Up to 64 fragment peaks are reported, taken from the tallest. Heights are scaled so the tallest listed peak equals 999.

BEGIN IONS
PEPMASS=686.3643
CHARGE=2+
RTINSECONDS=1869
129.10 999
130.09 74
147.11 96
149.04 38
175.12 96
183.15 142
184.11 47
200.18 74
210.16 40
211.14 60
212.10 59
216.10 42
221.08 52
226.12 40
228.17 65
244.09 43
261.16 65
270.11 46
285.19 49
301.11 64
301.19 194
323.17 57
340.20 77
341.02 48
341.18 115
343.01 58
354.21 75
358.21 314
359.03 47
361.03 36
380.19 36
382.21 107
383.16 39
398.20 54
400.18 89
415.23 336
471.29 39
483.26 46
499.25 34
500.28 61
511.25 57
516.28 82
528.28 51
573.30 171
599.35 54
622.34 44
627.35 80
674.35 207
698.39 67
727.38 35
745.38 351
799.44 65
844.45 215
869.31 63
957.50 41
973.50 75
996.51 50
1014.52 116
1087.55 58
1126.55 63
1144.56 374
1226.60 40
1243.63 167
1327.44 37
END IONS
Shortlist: {"KVGNEVATGTGPNK": "99%"}
Elemental formula: C57H98N18O21
Theoretical neutral mass: 1370.7154 Da
Error: -1.0 ppm
Backbone bonds with an ion: 13 of 13
From protein: Double-stranded RNA-binding protein Staufen homolog 2 (STAU2, Q9NUL3)
Location: 345-358
Protein's organism: Homo sapiens
Fragment assignments:
129.10  y1-H2O
130.09  y1-NH3
147.11  y1
184.11  int(PN-CO)
200.18  a2
210.16  b2-H2O
211.14  b2-NH3
212.10  int(PN)
216.10  int(GTG)
228.17  b2
244.09  int(NE)
261.16  y2
285.19  b3
301.11  int(GNE)
340.20  y3-H2O
341.18  y3-NH3
358.21  y3
382.21  b4-NH3
398.20  y4-NH3
400.18  int(VGNE)
415.23  y4
499.25  y5-NH3
500.28  a5
511.25  b5-NH3
516.28  y5
528.28  b5
573.30  y6
599.35  a6
627.35  b6
674.35  y7
698.39  b7
727.38  y8-H2O
745.38  y8
799.44  b8
844.45  y9
957.50  b10
973.50  y10
996.51  b11-H2O
1014.52  b11
1087.55  y11
1126.55  y12-H2O
1144.56  y12
1226.60  y13-NH3
1243.63  y13

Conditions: The biological material was derived from Homo sapiens. Recorded for this sample: clinical group: histologically normal; time: fetal; material: brain; extract: basic reversed-phase peptide fractionation; method: basic reversed-phase fractionation, LTQ Orbitrap Elite; fraction: 06. Fragment ions were generated by HCD.